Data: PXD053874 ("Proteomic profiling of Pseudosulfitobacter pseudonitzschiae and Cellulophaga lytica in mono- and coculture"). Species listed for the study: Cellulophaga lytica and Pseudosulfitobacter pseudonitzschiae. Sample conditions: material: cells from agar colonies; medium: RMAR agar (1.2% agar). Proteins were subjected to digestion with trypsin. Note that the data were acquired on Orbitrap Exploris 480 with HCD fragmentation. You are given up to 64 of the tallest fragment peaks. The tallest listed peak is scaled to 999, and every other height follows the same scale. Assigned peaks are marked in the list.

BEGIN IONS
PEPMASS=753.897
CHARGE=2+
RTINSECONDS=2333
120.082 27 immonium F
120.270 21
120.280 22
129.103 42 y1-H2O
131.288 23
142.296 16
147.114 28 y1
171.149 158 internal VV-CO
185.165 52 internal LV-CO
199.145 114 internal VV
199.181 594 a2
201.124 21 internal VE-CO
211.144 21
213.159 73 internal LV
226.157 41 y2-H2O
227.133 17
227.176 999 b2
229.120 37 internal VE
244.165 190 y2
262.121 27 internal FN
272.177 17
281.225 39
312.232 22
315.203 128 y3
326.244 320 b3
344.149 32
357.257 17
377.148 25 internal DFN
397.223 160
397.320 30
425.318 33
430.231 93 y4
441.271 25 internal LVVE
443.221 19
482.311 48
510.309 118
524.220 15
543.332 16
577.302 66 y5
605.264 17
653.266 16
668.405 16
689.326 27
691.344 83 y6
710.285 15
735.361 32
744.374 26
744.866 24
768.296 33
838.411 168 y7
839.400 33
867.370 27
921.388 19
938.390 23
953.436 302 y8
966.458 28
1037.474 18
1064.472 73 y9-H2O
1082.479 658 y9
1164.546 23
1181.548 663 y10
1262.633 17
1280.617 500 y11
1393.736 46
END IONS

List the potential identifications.
ILVVEDFNFDAPK [0.99]

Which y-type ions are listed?
y1, y2, y3, y4, y5, y6, y7, y8, y9, y10 and y11.

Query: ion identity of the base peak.
The peak at m/z 227.176 comes from b2, that is, the first 2 residues (IL), charge 1+.

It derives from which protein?
Large ribosomal subunit protein uL4 (rplD, F0REZ3, Cellulophaga lytica), residues 123 to 135.